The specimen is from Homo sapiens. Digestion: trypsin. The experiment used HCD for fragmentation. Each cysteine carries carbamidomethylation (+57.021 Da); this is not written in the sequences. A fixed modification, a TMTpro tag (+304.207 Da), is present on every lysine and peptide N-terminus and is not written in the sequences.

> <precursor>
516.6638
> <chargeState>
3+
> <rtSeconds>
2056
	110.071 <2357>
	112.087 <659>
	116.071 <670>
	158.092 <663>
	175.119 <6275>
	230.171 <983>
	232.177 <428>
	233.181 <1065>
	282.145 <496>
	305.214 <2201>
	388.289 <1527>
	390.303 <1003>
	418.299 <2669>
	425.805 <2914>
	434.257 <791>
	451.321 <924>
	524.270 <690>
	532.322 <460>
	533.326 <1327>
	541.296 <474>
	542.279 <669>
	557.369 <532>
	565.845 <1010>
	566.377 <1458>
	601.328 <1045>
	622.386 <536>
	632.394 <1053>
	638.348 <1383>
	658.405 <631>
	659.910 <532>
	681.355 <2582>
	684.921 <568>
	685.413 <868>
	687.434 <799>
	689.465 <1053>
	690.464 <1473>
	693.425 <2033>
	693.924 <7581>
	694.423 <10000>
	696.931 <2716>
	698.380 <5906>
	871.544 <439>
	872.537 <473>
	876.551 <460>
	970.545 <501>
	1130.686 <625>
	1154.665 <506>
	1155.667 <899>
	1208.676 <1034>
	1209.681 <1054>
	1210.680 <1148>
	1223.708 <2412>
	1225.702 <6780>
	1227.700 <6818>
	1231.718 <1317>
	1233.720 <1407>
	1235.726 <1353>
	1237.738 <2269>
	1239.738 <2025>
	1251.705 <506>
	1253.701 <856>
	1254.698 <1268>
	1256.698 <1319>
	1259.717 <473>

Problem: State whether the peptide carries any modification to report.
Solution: No reportable modification.

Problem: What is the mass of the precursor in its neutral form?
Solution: 1546.970 Da, obtained as 3 × (m/z − 1.00728).

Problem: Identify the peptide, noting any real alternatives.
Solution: IKPPSIER
Confidence: very high, 98%

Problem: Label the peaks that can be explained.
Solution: 175.12 y1, 698.38 y6, 425.81 b2^2, 418.30 b1, 681.36 y6-NH3, 305.21 cleaved tag, 566.38 b5^2, 601.33 y5, 565.85 y7^2, 390.30 a1, 687.43 b7^2, 524.27 internal-PPSIE, 158.09 y1-NH3, 112.09 immonium R-NH3, 1130.69 y7, 557.37 b5-H2O^2, 282.15 internal-PPS

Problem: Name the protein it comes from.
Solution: MAGUK p55 subfamily member 7 (MPP7, Q5T2T1), residues 486 to 493.

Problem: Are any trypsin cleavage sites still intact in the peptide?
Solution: It has none.